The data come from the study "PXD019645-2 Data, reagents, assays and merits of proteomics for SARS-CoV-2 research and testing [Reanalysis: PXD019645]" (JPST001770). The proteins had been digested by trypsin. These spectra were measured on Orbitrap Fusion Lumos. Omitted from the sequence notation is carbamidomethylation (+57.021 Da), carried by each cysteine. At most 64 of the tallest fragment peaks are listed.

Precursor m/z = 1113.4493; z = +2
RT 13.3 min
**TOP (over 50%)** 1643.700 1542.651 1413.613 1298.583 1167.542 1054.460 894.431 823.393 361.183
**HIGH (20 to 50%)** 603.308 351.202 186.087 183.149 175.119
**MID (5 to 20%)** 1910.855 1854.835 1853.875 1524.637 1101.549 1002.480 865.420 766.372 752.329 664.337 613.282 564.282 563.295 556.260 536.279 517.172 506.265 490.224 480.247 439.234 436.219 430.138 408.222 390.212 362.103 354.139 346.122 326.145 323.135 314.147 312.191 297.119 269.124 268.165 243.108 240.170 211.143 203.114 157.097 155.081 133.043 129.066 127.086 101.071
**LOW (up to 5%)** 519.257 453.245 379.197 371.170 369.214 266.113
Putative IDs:
* SPCGDCEGFDVHIMDDMIK, 90%
Monoisotopic mass: 2224.8897 Da; Share of listed intensity explained: 5%; Measured neutral mass: 2224.884 Da
Identified fragments:
133.043,immonium C(cam)
157.097,a2
506.265,y4
517.172,b5
752.329,y6
865.420,y7
1002.480,y8
1101.549,y9